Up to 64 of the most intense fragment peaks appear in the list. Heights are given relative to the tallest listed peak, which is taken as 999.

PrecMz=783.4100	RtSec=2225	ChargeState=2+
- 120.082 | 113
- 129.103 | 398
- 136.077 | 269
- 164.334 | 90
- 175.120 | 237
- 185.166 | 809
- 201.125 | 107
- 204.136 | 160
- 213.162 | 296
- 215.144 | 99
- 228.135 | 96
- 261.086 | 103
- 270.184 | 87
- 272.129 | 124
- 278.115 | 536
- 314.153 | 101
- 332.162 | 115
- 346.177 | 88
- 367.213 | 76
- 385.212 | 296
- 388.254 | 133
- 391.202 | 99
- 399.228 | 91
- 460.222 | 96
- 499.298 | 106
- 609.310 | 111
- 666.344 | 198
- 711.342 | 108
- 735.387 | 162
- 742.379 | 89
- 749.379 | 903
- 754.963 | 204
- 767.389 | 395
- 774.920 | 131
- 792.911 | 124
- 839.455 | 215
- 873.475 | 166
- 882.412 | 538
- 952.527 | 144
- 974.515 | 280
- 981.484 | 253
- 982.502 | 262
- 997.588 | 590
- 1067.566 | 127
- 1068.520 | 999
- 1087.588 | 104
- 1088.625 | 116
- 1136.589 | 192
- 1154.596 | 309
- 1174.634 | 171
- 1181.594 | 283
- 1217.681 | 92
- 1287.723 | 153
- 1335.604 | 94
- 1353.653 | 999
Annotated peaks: 175.120 [y1 +R], 666.344 [y5], 767.389 [y6 +T], 882.412 [y7 +D], 981.484 [y8 +V], 1068.520 [y9 +S], 1181.594 [y10 +L], 1353.653 [y12 +GD], 213.162 [b2 +LV], 270.184 [b3 +G], 385.212 [b4 +D], 749.379 [y6-18], 185.166 [a2], 201.125 [internal LS], 272.129 [internal VGD], 120.082 [imm(F)]
Peptide call: LVGDLSVDTGTWFR (prob. 99%)
Calculated monoisotopic mass: 1564.7886 Da; Mass error: +10.8 ppm; Matched intensity: 50%; Bonds covered: 9 of 13; Measured neutral mass: 1564.805 Da; Residues the ladder does not order: L1-V2, G10-F13
Probable co-eluting peptide: YNLSLTGDDVVALGK (2+, m/z 782.92): 204.136 [y2], 278.115 [b2], 391.202 [b3], 873.475 [y9], 1174.634 [y12], 1287.723 [y13]

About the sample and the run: Sample conditions: material: cells; genotype: wild type; treatment: electron donor: ethanol; dose: 20 mM; medium: sulfate basal medium with cobalt and vitamin B12; time: mid-exponential phase. Protein digestion was performed with trypsin. Instrument and fragmentation method: Orbitrap Exploris 480, HCD.